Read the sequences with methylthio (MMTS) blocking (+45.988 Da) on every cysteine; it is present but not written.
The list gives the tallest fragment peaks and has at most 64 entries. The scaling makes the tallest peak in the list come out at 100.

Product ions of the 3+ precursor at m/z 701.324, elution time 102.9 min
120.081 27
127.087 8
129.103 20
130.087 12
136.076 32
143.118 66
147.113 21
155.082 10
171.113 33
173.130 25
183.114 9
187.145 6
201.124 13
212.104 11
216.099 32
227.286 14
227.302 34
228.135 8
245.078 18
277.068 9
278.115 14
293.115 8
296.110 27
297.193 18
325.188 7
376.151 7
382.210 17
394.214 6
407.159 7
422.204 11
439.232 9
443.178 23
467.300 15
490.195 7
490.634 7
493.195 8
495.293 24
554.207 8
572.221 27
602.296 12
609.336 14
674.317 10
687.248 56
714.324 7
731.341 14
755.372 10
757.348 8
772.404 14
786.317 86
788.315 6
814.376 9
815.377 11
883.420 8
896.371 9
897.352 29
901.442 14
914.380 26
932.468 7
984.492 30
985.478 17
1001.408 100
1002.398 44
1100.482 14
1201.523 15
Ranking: {"AVGPGINYETVSQVDEFCK": 0.99}
Mods: only the fixed ones
Formula: C91H140N22O31S2
Calculated monoisotopic mass: 2100.9496 Da
Bonds covered: 17 of 18
Precursor neutral mass: 2100.950 Da
Assignments: 1001.408 (y8+); 786.317 (y6+); 143.118 (a2+); 687.248 (y5+); 171.113 (b2+); 216.099 (int(SQ)); 136.076 (imm. Y); 897.352 (y7-NH3+); 120.081 (imm. F); 296.110 (y2+); 572.221 (y4+); 914.380 (y7+); 173.130 (int(TV-CO)); 495.293 (b6+); 443.178 (y3+); 147.113 (y1+); 129.103 (y1-H2O+); 245.078 (int(DE)); 297.193 (a4+); 382.210 (b5+); 1201.523 (y10+); 467.300 (a6+); 609.336 (b7+); 278.115 (int(NY)); 901.442 (b9+); 1100.482 (y9+); 772.404 (b8+); 201.124 (int(TV)); 130.087 (y1-NH3+); 212.104 (int(GPG)); 674.317 (int(PGINYE)); 755.372 (b8-NH3+); 155.082 (int(GP)); 896.371 (y7-H2O+); 183.114 (int(TV-H2O)); 293.115 (int(YE)); 228.135 (b3+); 554.207 (y4-H2O+); 127.087 (int(GP-CO)); 325.188 (b4+); 407.159 (int(NYE))

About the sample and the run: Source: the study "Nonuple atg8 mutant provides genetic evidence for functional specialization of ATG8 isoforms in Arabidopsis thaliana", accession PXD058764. The sample was sourced from Arabidopsis thaliana. Sample details: strain: Col-0; material: seedlings, 7-day-old; extract: streptavidin pull-down of biotinylated proteins, on-bead trypsin digest. Protease for the digest: trypsin. The instrument in this experiment was Orbitrap Exploris 480; ions were fragmented by HCD.